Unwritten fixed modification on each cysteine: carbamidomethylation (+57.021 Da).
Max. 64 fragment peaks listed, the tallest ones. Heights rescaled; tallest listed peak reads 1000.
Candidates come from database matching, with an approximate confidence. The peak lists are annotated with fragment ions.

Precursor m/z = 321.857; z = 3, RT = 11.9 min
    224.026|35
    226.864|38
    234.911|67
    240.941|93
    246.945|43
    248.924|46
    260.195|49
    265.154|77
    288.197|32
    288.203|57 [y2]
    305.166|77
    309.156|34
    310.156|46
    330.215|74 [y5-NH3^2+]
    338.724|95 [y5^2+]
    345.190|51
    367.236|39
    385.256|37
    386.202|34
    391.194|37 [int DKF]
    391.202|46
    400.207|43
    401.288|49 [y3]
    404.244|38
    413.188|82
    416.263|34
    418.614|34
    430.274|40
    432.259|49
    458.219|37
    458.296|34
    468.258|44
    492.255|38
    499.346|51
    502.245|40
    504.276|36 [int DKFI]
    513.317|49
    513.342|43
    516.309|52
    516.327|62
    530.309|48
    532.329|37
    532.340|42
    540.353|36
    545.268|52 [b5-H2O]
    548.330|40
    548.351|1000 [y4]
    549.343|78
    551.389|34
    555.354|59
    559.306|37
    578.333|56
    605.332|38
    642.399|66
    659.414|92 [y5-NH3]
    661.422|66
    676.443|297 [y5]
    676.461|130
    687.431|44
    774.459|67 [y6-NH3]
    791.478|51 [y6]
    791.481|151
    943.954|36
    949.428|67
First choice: ATDKFIIR
Assignment confidence: confident, 99%
PTMs: none | Theoretical neutral mass: 962.5549 Da | Cleavages seen: 5 of 7 | Source protein: Large ribosomal subunit protein uL2 (rplB, Q9A8V0) | Protein positions: 263-270 | Taxon: Caulobacter vibrioides | Observed mass: 962.549 Da

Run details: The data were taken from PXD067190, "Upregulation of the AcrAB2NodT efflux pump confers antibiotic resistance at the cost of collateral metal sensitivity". Material from Caulobacter vibrioides was analysed. Sample conditions: material: whole cells (total protein fraction). Digestion: trypsin. Run on timsTOF Pro.